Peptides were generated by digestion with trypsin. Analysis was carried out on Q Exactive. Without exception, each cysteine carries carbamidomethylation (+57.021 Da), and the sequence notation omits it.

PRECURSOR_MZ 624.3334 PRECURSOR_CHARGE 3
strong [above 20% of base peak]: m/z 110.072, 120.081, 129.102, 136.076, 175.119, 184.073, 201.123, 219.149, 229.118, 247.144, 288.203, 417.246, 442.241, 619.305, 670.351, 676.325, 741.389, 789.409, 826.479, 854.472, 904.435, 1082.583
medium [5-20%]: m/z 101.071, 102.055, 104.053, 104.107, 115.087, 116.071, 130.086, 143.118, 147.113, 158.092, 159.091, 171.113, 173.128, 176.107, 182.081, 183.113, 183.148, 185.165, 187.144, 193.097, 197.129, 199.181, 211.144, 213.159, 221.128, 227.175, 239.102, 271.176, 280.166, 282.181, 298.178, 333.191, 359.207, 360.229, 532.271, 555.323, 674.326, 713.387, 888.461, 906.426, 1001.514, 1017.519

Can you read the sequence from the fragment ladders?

Neutral mass 1869.978 Da (precursor m/z 624.3334, 3+).

y series, read from the C-terminus, starting from water plus a proton (19.018):
y1 175.119: +156.101 = R
y2 288.203: +113.084 = L/I
y3 417.246: +129.043 = E
y4 532.271: +115.025 = D
y5 619.305: +87.034 = S
y6 676.325: +57.020 = G
y7 789.409: +113.084 = L/I
y8 904.435: +115.026 = D
y9 1017.519: +113.084 = L/I
What is left from the last y ion to MH+: 853.47 = residues left unassigned

b series, N-terminal end first, starting from the mass of a proton (1.007):
b ion 442.241: +441.234 = residues left unassigned
b ion 555.323: +113.082 = L/I
b ion 670.351: +115.028 = D
b ion 741.389: +71.038 = A
b ion 854.472: +113.083 = L/I
b ion 1082.583: +228.111 = possibly D + L/I, or E + V, or M + P (order not shown)

That gives {441.234}LDALLDLGSDELR; these steps do not settle the rest. L stands for leucine or isoleucine, which have the same mass.

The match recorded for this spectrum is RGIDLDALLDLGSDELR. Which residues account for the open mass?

441.234 Da is RGID, whose residues add up to 441.234.
The whole peptide comes to 1869.980 Da, against 1869.978 measured.

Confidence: firm
Peak labels: {"immonium E": 102.06, "internal GI-CO": 143.12, "y1-NH3": 158.09, "internal GI": 171.11, "y1": 175.12, "internal LL-CO": 199.18, "internal ID-CO": 201.12, "internal LL": 227.18, "internal ID": 229.12, "y2-NH3": 271.18, "y2": 288.20, "y3": 417.25, "b4": 442.24, "y4": 532.27, "b5": 555.32, "y5": 619.31, "b6": 670.35, "y6": 676.33, "b7": 741.39, "y7": 789.41, "a8": 826.48, "b8": 854.47, "y8": 904.44, "y9": 1017.52, "b10": 1082.58}